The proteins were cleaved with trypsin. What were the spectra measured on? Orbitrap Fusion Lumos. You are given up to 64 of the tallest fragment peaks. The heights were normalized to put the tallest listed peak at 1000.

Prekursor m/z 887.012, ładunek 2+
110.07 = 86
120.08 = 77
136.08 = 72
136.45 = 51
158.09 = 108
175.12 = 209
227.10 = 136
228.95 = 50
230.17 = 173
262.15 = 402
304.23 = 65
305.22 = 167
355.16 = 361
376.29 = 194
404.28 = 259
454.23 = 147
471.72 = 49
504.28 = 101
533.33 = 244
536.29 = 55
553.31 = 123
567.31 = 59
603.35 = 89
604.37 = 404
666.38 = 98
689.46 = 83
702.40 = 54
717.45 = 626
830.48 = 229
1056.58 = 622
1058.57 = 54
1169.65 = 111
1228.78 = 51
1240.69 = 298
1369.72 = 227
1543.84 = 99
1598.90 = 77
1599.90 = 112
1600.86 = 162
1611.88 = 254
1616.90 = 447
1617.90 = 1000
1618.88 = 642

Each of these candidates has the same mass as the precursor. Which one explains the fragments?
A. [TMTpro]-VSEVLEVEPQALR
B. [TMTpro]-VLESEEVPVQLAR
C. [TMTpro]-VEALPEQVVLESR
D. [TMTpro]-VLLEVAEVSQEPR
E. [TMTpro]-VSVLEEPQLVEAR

C, [TMTpro]-VEALPEQVVLESR.

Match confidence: near certain, 99%
Annotation: 158.09: y1-NH3; 175.12: y1; 227.10: int(PE); 262.15: y2; 305.22: tag ion; 355.16: int(PEQ); 376.29: a1; 404.28: b1; 454.23: int(PEQV); 504.28: y4; 533.33: b2; 603.35: y5; 604.37: b3; 666.38: int(PEQVVL); 689.46: a4; 717.45: b4; 830.48: y7; 1056.58: y9; 1169.65: y10; 1240.69: y11; 1369.72: y12; 1598.90: b12; 1599.90: b12 isotope